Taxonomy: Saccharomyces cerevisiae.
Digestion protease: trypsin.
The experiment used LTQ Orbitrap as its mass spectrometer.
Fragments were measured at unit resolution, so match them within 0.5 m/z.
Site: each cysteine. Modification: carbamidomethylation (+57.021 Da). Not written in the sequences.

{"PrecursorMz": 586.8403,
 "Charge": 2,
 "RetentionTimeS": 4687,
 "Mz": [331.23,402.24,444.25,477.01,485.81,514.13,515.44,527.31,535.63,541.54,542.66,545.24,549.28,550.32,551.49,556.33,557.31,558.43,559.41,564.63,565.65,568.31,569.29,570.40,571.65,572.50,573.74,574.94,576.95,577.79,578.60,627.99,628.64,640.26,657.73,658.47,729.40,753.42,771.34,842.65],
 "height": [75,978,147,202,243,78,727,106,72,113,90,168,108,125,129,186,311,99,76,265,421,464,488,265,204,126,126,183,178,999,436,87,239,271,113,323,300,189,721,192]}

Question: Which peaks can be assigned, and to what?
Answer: 402.24 = y4 | 515.44 = y5 | 628.64 = y6 | 729.40 = y7 | 842.65 = y8 | 485.81 = y9 2+ | 551.49 = y10 2+ | 331.23 = b3 | 444.25 = b4 | 545.24 = b5 | 658.47 = b6 | 771.34 = b7 | 527.31 = b5-H2O | 640.26 = b6-H2O | 753.42 = b7-H2O | 577.79 = precursor-H2O 2+

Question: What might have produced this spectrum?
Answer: AMQLTLLPGTK
ID confidence: confident, 99%

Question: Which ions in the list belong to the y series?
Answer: y4, y5, y6, y7, y8, y9 and y10.